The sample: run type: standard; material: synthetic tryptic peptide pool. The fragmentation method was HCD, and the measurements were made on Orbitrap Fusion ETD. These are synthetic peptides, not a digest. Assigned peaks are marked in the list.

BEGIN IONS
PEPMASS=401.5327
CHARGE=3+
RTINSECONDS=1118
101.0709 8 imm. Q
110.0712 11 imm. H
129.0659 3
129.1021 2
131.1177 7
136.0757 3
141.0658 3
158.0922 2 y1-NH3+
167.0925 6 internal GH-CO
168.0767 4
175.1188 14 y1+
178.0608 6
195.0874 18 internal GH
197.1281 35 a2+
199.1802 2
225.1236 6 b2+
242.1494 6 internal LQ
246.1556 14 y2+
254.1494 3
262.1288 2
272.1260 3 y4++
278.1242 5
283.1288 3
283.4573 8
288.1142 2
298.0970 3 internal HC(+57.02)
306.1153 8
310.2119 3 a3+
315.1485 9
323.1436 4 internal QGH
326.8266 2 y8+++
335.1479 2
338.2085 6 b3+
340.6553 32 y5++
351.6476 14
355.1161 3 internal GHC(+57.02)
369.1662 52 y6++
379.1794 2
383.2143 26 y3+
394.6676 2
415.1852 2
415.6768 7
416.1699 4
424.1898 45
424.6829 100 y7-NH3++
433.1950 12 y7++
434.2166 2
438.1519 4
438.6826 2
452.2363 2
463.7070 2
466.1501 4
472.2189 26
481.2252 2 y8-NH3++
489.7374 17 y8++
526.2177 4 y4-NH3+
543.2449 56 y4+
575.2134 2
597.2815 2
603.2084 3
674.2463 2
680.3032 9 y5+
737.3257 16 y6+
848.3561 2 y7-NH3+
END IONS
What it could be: {"(-17.03)-QLLQGHC(+57.02)HAR": "confident, 99%"}
Theoretical neutral mass: 1201.5775 Da; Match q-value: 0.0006; Residues the ladder does not order: Q1-L2